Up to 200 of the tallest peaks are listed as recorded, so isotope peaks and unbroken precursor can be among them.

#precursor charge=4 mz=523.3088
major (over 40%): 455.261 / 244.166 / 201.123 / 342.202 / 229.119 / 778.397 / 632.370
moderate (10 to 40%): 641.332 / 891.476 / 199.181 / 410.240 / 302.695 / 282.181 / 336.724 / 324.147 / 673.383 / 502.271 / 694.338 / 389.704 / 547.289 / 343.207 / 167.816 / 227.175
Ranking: {"LKLNYLDLLLIHWPNPK": 0.90}
Modifications: none | Error: -1.3 ppm | Explained intensity: 83% | Cleavages seen: 7 of 16 | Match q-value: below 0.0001 | Source protein: Aldo/keto reductase (IGS65_003940, A0AAX1K4Q6) | Organism: Streptococcus mutans | Measured neutral mass: 2089.206 Da | Order taken from the database: L1-Y5, D7-L10, P14-N15, P16-K17
Fragment assignments:
- 244.17: y2
- 455.26: y4
- 641.33: y5
- 778.40: y6
- 389.70: y6 2+
- 891.48: y7
- 673.38: y11 2+
- 632.37: b5
- 199.18: int LL-CO
- 201.12: int LD-CO
- 227.18: int LL
- 229.12: int LD
- 324.15: int HW
- 342.20: int LDL
- 343.21: int LDL M+1

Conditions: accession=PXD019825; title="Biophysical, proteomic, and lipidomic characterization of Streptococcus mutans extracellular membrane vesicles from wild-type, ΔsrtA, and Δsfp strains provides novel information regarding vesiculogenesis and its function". Sample source (organism): Streptococcus mutans serotype C. Experimental condition: material: cytoplasmic membrane; medium: Terleckyj defined medium; genotype: srtA deletion. The sample was digested using trypsin. Source instrument: Q Exactive HF.